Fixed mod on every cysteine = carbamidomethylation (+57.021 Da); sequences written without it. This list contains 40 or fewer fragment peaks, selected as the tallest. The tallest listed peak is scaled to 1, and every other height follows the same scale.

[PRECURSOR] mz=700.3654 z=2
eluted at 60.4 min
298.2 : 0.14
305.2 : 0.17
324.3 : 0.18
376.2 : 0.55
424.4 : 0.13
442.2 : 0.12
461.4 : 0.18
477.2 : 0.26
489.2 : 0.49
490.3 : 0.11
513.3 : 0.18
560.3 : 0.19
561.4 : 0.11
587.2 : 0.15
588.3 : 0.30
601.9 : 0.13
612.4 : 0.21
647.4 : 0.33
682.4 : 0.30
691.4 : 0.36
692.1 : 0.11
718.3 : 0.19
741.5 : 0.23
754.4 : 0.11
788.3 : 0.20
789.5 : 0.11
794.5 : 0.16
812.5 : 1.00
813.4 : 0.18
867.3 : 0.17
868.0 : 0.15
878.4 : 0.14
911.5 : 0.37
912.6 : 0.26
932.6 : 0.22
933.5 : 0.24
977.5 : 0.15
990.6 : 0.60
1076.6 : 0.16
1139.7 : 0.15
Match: PYDLVAEVAHTGK
Posterior probability: 99%
Could also be: n/a
Formula: C63H98N16O20 | Calculated mass: 1398.7143 Da | Precursor error: +1.4 ppm | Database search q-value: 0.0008 | Protein: Pyridoxal 5'-phosphate synthase subunit PdxS (pdxS, A0A9X5R423) | Species: Cutibacterium granulosum | Measured neutral mass: 1398.716 Da
Assignments: 305.2 y_3 | 376.2 b_3 | 442.2 y_4 | 489.2 b_4 | 490.3 b_4+i | 513.3 y_5 | 560.3 a_5 | 588.3 b_5 | 612.4 y_6 | 691.4 prec-H2O(2+) | 741.5 y_7 | 788.3 b_7 | 794.5 y_8-H2O | 812.5 y_8 | 813.4 y_8+i | 911.5 y_9 | 912.6 y_9+i | 1139.7 y_11

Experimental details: Taxon: Cutibacterium granulosum DSM 20700. Cleavage enzyme: trypsin. The measurements used Orbitrap Fusion Lumos as the mass spectrometer and CID for fragmentation. Fragment tolerance: 0.5 m/z.